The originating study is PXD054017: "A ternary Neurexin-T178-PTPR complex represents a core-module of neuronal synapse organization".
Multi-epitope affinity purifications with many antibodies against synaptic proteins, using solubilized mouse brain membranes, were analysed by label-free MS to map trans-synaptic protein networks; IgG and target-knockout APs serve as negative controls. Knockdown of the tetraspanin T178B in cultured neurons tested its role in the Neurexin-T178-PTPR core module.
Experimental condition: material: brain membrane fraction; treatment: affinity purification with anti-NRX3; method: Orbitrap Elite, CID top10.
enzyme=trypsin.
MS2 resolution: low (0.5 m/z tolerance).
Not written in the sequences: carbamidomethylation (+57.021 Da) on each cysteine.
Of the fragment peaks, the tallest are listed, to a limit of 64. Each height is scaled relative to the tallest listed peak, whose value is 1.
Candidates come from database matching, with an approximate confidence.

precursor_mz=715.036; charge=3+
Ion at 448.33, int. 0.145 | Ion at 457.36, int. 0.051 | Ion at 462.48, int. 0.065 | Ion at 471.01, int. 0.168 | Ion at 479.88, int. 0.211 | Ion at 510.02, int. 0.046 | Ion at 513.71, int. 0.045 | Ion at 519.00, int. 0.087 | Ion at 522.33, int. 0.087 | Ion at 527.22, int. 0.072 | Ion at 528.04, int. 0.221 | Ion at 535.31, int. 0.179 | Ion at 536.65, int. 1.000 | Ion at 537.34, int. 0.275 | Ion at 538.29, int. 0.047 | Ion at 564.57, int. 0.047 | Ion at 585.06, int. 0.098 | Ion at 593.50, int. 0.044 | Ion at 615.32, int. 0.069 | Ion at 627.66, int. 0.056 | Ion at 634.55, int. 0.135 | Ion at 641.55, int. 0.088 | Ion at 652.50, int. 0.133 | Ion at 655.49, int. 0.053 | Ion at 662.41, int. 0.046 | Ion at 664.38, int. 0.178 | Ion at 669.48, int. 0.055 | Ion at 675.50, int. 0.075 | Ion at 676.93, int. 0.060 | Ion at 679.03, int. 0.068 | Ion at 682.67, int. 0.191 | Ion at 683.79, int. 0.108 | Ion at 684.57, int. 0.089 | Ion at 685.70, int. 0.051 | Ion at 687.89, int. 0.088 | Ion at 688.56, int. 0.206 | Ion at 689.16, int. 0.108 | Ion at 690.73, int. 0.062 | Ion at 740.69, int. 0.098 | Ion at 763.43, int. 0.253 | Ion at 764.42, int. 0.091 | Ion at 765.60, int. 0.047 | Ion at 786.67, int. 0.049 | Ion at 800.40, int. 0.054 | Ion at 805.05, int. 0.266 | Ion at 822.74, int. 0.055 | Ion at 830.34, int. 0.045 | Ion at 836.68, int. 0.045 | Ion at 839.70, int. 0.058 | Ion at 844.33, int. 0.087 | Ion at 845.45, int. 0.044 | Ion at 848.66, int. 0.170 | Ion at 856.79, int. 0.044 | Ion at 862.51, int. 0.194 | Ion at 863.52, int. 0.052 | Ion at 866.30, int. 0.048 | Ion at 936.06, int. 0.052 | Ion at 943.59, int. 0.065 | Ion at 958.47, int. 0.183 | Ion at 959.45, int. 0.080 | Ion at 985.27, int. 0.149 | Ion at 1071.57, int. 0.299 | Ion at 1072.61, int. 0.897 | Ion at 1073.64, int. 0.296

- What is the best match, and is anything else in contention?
  TRNQDSGQAIPLVVESCIR
Est. probability: 0.99

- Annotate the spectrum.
  y3	448.33
y4	535.31
y5	664.38
y6	763.43
y7	862.51
y9	1072.61
y10^2	593.50
y17^2	943.59
b5	615.32
b9	958.47
b9^2	479.88
b10	1071.57
b12^2	641.55
b14^2	740.69
b15^2	805.05
b16^2	848.66
b18^2	985.27
b9-H2O^2	471.01
b10^2 or y9^2	536.65
y6+i	764.42
y7+i	863.52
b9+i	959.45
y9+i	1073.64